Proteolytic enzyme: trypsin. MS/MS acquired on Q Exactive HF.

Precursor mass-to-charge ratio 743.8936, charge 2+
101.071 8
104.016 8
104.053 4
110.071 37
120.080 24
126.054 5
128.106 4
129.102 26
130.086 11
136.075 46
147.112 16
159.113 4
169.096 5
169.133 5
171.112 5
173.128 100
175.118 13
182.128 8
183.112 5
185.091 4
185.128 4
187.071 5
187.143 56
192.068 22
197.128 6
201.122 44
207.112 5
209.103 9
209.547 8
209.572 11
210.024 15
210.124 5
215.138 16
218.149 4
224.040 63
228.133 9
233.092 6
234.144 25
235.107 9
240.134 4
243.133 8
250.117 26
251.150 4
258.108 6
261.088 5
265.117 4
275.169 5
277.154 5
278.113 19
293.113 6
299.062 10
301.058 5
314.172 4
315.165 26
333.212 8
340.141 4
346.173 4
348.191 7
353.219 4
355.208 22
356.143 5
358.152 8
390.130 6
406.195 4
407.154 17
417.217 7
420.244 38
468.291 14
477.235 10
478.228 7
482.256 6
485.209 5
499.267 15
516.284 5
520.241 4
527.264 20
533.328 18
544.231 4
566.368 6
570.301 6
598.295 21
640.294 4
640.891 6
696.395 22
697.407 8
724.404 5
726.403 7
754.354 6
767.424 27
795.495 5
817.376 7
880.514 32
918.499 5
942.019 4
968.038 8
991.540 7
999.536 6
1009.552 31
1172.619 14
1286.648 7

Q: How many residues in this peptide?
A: The peptide is 13 residues long.

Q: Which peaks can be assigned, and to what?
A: 173.128 [a2] | 136.075 [imm Y] | 201.122 [b2] | 420.244 [y4] | 880.514 [y8] | 1009.552 [y9] | 767.424 [y7] | 315.165 [b3] | 129.102 [y1-H2O] | 234.144 [y2] | 696.395 [y6] | 533.328 [y5] | 407.154 [internal NYE] | 147.112 [y1] | 1172.619 [y10] | 130.086 [y1-NH3] | 477.235 [internal YELA] | 333.212 [y3] | 348.191 [internal LAY] | 1286.648 [y11] | 478.228 [b4] | 991.540 [y9-H2O] | 183.112 [b2-H2O] | 314.172 [internal ELA] | 520.241 [internal LNYE] | 406.195 [internal YEL]

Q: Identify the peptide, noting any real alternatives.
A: SLNYELAYISVSK
Assignment confidence: 0.99
Alternatives: none in contention

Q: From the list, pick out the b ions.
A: b2, b3 and b4.

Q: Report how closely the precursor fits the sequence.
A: The m/z should be 743.8930 in theory, so the error is +0.8 ppm.

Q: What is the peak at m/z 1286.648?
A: The ion observed at m/z 1286.648 is y11. It represents the last 11 residues (NYELAYISVSK), charge 1+.